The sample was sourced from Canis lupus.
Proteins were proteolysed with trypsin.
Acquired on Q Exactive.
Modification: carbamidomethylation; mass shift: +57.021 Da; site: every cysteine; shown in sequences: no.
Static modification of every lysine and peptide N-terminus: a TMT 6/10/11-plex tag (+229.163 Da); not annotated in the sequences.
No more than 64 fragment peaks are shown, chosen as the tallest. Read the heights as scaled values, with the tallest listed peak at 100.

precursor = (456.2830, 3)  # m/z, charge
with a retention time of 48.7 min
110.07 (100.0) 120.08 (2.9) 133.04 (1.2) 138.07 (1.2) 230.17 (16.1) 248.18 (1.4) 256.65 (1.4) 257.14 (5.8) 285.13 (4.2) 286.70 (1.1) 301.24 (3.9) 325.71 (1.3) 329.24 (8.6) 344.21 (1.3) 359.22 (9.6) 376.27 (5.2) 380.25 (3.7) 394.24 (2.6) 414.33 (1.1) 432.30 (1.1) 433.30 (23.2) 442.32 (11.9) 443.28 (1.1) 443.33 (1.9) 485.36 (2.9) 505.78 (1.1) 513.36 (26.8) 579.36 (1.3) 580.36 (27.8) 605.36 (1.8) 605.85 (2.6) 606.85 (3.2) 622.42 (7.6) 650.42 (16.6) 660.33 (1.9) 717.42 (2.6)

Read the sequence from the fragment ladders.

For precursor m/z 456.2830 and charge 3+: neutral mass 1365.827 Da.

y ions, from the C-terminus, starting at water plus a proton (19.018):
y1 376.27: +357.25 = K(+229.16)
y2 433.30: +57.03 = G
y3 580.36: +147.06 = F
y4 717.42: +137.06 = H
Last y -> MH+ (whole peptide): 649.41 = a gap, left open

b series, reading in from the N-terminus, initial value a proton (1.007):
b1 329.24: +328.23 = V with the terminal +229.16
b2 442.32: +113.08 = L/I
b3 513.36: +71.04 = A
b4 650.42: +137.06 = H

For the matched peptide, VLAHHFGK, the calculated mass is 1365.829 Da. The masses do not tell L from I, so that choice is not read from the ladders.

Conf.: almost certain
Peak labels:
110.07 immonium H
120.08 immonium F
230.17 tag ion
257.14 HF-CO internal
285.13 HF internal
301.24 a1
325.71 b4++
329.24 b1
359.22 y4++
376.27 y1
394.24 b5++
414.33 a2
433.30 y2
442.32 b2
485.36 a3
513.36 b3
580.36 y3
622.42 a4
650.42 b4
717.42 y4